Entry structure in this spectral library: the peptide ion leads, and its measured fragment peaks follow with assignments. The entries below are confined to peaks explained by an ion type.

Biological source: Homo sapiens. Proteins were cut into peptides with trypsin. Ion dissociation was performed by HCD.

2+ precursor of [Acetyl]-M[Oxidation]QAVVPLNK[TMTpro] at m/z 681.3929
m/z 162.058 height 2 ann a1
m/z 172.108 height 7 ann internal-QA-CO
m/z 183.149 height 7 ann internal-PL-CO
m/z 190.053 height 42 ann b1
m/z 200.103 height 16 ann internal-QA
m/z 211.144 height 3 ann internal-PL
m/z 254.113 height 4 ann b2-CH4SO
m/z 299.171 height 17 ann internal-QAV
m/z 305.214 height 14 ann whole tag
m/z 318.111 height 54 ann b2
m/z 325.150 height 6 ann b3-CH4SO
m/z 361.153 height 3 ann a3
m/z 372.122 height 2 ann b3-NH3
m/z 388.253 height 5 ann y4(2+)
m/z 389.148 height 89 ann b3
m/z 451.319 height 20 ann y1
m/z 460.221 height 4 ann a4
m/z 488.216 height 23 ann b4
m/z 548.335 height 2 ann y2-NH3
m/z 565.361 height 19 ann y2
m/z 678.445 height 8 ann y3
m/z 757.486 height 2 ann y4-H2O
m/z 758.470 height 3 ann y4-NH3
m/z 775.497 height 100 ann y4
m/z 874.565 height 19 ann y5
m/z 973.634 height 4 ann y6
Confidence: 99%

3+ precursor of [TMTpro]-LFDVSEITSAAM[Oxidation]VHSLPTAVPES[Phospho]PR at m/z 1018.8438
m/z 120.080 height 16 ann imm. F
m/z 175.119 height 31 ann y1
m/z 225.098 height 14 ann internal-HS
m/z 255.145 height 10 ann y2-NH3
m/z 270.144 height 10 ann internal-PTA
m/z 272.171 height 100 ann y2
m/z 305.213 height 11 ann whole tag
m/z 324.166 height 19 ann internal-VHS
m/z 341.193 height 12 ann y3-H3PO4
m/z 390.303 height 10 ann a1
m/z 418.297 height 26 ann b1
m/z 565.365 height 16 ann b2
m/z 567.286 height 74 ann y5-H3PO4
m/z 665.263 height 40 ann y5
m/z 680.392 height 62 ann b3
m/z 779.460 height 39 ann b4
m/z 848.481 height 12 ann b5-H2O
m/z 866.493 height 18 ann b5
m/z 935.491 height 100 ann y9-H3PO4
m/z 954.986 height 13 ann b15(2+)
m/z 977.526 height 10 ann b6-H2O
m/z 986.182 height 14 ann precursor-H3PO4(3+)
m/z 995.534 height 60 ann b6
m/z 1002.521 height 8 ann b16-H2O(2+)
m/z 1003.024 height 17 ann b16-H2O(2+) iso1
m/z 1011.528 height 9 ann b16(2+)
m/z 1033.467 height 26 ann y9
m/z 1048.573 height 21 ann y10-H3PO4
m/z 1108.617 height 23 ann b7
m/z 1135.607 height 38 ann y11-H3PO4
m/z 1195.633 height 15 ann b20(2+)
m/z 1209.669 height 13 ann b8
m/z 1272.665 height 28 ann y12-H3PO4
m/z 1367.730 height 8 ann b10
m/z 1438.774 height 14 ann b11
Confidence: 99%

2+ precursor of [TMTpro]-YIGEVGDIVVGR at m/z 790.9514
m/z 136.075 height 19 ann imm. Y
m/z 158.092 height 11 ann y1-NH3
m/z 175.118 height 30 ann y1
m/z 215.114 height 9 ann y2-NH3
m/z 232.140 height 12 ann y2
m/z 272.123 height 7 ann internal-VGD
m/z 286.139 height 8 ann internal-GEV
m/z 300.154 height 5 ann internal-IGE
m/z 305.213 height 19 ann whole tag
m/z 314.182 height 10 ann y3-NH3
m/z 331.208 height 6 ann y3
m/z 385.207 height 7 ann internal-VGDI
m/z 430.276 height 7 ann y4
m/z 440.281 height 19 ann a1
m/z 468.276 height 36 ann b1
m/z 543.359 height 100 ann y5
m/z 581.361 height 20 ann b2
m/z 638.381 height 7 ann b3
m/z 715.406 height 6 ann y7
m/z 767.424 height 24 ann b4
m/z 781.944 height 5 ann precursor-H2O(2+)
m/z 814.476 height 20 ann y8
m/z 866.491 height 8 ann b5
m/z 1000.538 height 31 ann y10
m/z 1038.540 height 44 ann b7
m/z 1113.622 height 29 ann y11
m/z 1151.626 height 11 ann b8
m/z 1250.689 height 5 ann b9
Confidence: 99%

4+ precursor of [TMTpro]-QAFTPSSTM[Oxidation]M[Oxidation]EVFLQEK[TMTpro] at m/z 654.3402
m/z 120.080 height 100 ann imm. F
m/z 157.097 height 3 ann internal-PS-CO
m/z 167.081 height 5 ann internal-PS-H2O
m/z 185.092 height 5 ann internal-PS
m/z 242.149 height 4 ann internal-LQ
m/z 249.090 height 3 ann internal-TM[Oxidation]
m/z 249.123 height 5 ann internal-FT
m/z 258.108 height 3 ann internal-QE
m/z 277.085 height 7 ann internal-M[Oxidation]E
m/z 295.077 height 3 ann internal-M[Oxidation]M[Oxidation]
m/z 305.213 height 11 ann whole tag
m/z 345.708 height 7 ann y3-H2O(2+)
m/z 376.153 height 3 ann internal-M[Oxidation]EV
m/z 405.277 height 4 ann a1
m/z 424.120 height 5 ann internal-M[Oxidation]M[Oxidation]E
m/z 433.272 height 33 ann b1
m/z 451.318 height 44 ann y1
m/z 476.313 height 5 ann a2
m/z 504.308 height 60 ann b2
m/z 520.205 height 4 ann internal-PSSTM[Oxidation]
m/z 525.166 height 3 ann internal-TM[Oxidation]M[Oxidation]E
m/z 562.350 height 6 ann y2-H2O
m/z 580.361 height 39 ann y2
m/z 623.382 height 10 ann a3
m/z 651.377 height 44 ann b3
m/z 690.413 height 4 ann y3-H2O
m/z 691.392 height 15 ann y3-NH3
m/z 708.421 height 22 ann y3
m/z 724.428 height 6 ann a4
m/z 734.413 height 6 ann b4-H2O
m/z 752.424 height 48 ann b4
m/z 821.503 height 9 ann y4
m/z 936.507 height 6 ann b6
m/z 968.571 height 11 ann y5
Confidence: 99%

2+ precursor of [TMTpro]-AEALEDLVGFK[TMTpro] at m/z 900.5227
m/z 120.080 height 40 ann imm. F
m/z 157.097 height 11 ann internal-VG
m/z 305.213 height 41 ann whole tag
m/z 348.257 height 15 ann a1
m/z 376.251 height 36 ann b1
m/z 451.319 height 89 ann y1
m/z 505.293 height 46 ann b2
m/z 576.330 height 50 ann b3
m/z 598.387 height 17 ann y2
m/z 655.408 height 100 ann y3
m/z 689.412 height 32 ann b4
m/z 754.476 height 36 ann y4
m/z 818.455 height 27 ann b5
m/z 867.559 height 27 ann y5
m/z 891.514 height 12 ann precursor-H2O(2+)
m/z 933.482 height 91 ann b6
m/z 982.586 height 15 ann y6
m/z 1018.572 height 10 ann a7
m/z 1046.566 height 53 ann b7
m/z 1111.629 height 23 ann y7
m/z 1145.634 height 47 ann b8
m/z 1202.657 height 22 ann b9
m/z 1224.710 height 10 ann y8
m/z 1295.748 height 12 ann y9
m/z 1349.723 height 12 ann b10
Confidence: 99%